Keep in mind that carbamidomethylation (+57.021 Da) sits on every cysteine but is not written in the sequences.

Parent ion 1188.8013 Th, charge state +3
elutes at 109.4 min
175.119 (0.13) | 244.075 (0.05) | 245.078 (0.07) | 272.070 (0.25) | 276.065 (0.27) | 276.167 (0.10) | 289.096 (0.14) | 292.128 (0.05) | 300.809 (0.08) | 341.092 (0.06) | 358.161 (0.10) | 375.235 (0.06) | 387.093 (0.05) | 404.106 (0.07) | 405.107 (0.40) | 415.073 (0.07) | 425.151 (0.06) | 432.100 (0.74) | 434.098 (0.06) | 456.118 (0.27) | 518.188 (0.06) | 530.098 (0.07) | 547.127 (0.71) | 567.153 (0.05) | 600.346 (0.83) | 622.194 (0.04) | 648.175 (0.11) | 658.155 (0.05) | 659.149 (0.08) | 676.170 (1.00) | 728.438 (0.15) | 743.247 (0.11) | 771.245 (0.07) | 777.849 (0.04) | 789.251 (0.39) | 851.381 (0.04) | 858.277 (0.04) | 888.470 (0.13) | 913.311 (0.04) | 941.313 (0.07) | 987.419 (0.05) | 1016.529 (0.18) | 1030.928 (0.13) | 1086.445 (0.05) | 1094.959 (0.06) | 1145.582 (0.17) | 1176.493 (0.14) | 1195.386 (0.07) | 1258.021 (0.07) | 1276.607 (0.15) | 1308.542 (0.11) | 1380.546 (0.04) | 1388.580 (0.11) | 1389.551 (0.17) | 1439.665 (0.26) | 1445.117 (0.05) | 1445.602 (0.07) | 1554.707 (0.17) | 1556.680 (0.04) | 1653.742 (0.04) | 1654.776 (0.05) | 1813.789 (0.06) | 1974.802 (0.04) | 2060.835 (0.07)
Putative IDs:
1. CQ[-17.0265]CDELCTYYQSCCVDYMEQCKPQVTR | moderate, 75%
Observed mass: 3563.382 Da
Marked peaks:
175.119 (0.13) (y1) | 244.075 (0.05) (a2) | 245.078 (0.07) (DE internal) | 272.070 (0.25) (b2) | 276.065 (0.27) (CD internal) | 276.167 (0.10) (y2) | 289.096 (0.14) (QC internal) | 292.128 (0.05) (YQ internal) | 300.809 (0.08) (?) | 341.092 (0.06) (?) | 358.161 (0.10) (DEL internal) | 375.235 (0.06) (y3) | 387.093 (0.05) (Q[-17.0265]CD internal) | 404.106 (0.07) (a3) | 405.107 (0.40) (CDE internal) | 415.073 (0.07) (b3-NH3) | 425.151 (0.06) (CTY internal) | 432.100 (0.74) (b3) | 434.098 (0.06) (?) | 456.118 (0.27) (?) | 518.188 (0.06) (CDEL internal) | 530.098 (0.07) (b4-NH3) | 547.127 (0.71) (b4) | 567.153 (0.05) (?) | 600.346 (0.83) (y5) | 622.194 (0.04) (?) | 648.175 (0.11) (a5) | 658.155 (0.05) (b5-H2O) | 659.149 (0.08) (b5-NH3) | 676.170 (1.00) (b5) | 728.438 (0.15) (y6) | 743.247 (0.11) (?) | 771.245 (0.07) (b6-H2O) | 777.849 (0.04) (y12++) | 789.251 (0.39) (b6) | 851.381 (0.04) (?) | 858.277 (0.04) (?) | 888.470 (0.13) (y7) | 913.311 (0.04) (?) | 941.313 (0.07) (?) | 987.419 (0.05) (y15++) | 1016.529 (0.18) (y8) | 1030.928 (0.13) (y16++) | 1086.445 (0.05) (y17-NH3++) | 1094.959 (0.06) (y17++) | 1145.582 (0.17) (y9) | 1176.493 (0.14) (y18++) | 1195.386 (0.07) (b9-H2O) | 1258.021 (0.07) (y19++) | 1276.607 (0.15) (y10) | 1308.542 (0.11) (y20++) | 1380.546 (0.04) (?) | 1388.580 (0.11) (y21++) | 1389.551 (0.17) (?) | 1439.665 (0.26) (y11) | 1445.117 (0.05) (y22++) | 1445.602 (0.07) (?) | 1554.707 (0.17) (y12) | 1556.680 (0.04) (?) | 1653.742 (0.04) (y13) | 1654.776 (0.05) (?) | 1813.789 (0.06) (y14) | 1974.802 (0.04) (?) | 2060.835 (0.07) (y16)

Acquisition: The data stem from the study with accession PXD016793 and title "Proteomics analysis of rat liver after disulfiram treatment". The sample originates from Rattus norvegicus. The sample: strain: Sprague-Dawley; material: liver; treatment: disulfiram; dose: 100 mg/kg body weight; medium: standard diet; time: 12 weeks. The enzyme used for digestion was trypsin. Note that the data were acquired on Q Exactive with HCD fragmentation.